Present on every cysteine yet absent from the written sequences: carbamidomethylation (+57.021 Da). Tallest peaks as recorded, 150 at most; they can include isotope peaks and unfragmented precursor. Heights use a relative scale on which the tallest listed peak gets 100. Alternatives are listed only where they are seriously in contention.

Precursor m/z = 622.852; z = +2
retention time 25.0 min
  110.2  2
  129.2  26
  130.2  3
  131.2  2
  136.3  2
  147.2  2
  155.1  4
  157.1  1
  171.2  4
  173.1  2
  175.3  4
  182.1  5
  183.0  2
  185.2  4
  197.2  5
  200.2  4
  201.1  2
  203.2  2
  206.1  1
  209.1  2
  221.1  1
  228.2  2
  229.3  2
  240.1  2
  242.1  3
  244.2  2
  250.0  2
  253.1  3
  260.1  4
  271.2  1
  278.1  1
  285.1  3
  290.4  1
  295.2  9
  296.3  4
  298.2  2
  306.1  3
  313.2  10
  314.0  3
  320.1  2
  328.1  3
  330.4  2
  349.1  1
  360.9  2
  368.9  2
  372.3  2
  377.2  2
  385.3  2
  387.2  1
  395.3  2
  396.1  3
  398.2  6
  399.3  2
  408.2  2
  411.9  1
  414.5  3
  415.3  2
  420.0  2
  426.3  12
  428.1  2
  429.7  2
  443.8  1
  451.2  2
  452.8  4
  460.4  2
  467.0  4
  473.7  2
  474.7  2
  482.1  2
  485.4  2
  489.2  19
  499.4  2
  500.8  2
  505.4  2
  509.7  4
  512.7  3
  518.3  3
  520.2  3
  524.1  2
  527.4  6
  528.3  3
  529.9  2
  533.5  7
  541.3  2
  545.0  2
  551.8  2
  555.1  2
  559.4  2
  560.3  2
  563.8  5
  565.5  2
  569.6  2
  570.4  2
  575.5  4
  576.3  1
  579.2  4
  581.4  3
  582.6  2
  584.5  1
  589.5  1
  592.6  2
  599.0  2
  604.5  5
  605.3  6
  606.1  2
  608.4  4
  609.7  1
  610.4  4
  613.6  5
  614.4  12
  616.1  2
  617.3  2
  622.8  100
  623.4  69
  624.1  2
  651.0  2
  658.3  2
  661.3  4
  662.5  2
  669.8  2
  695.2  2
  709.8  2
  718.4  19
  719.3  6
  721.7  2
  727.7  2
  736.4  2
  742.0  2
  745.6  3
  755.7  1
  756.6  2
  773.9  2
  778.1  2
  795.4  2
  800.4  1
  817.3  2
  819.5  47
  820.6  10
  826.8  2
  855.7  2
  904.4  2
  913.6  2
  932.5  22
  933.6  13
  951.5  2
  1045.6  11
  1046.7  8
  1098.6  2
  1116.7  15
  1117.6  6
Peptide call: KAIITGGDSGIGR
Est. probability: 99%
Molecular formula: C52H93N17O18; Matched intensity: 32%; Backbone bonds with an ion: 8 of 12; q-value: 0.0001; Measured neutral mass: 1243.689 Da
Peak identities: 175.3 is y1 | 489.2 is y5 | 661.3 is y7 | 718.4 is y8 | 819.5 is y9 | 932.5 is y10 | 1045.6 is y11 | 1116.7 is y12 | 200.2 is b2 | 313.2 is b3 | 426.3 is b4 | 527.4 is b5 | 584.5 is b6 | 157.1 is y1-H2O | 1098.6 is y12-H2O | 182.1 is b2-H2O | 295.2 is b3-H2O | 499.4 is a5 | 528.3 is b5 isotope | 719.3 is y8 isotope | 820.6 is y9 isotope | 933.6 is y10 isotope | 1046.7 is y11 isotope | 1117.6 is y12 isotope

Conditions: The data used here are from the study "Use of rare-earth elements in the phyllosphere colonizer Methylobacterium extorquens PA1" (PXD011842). Organism(s): Methylorubrum extorquens PA1. Conditions of this sample: strain: PA1; material: bacterial cells; setting: in planta (Arabidopsis thaliana phyllosphere). Proteolytic enzyme: trypsin. The instrument in this experiment was Orbitrap Fusion; ions were fragmented by HCD. Fragment m/z values are accurate only to about 0.5.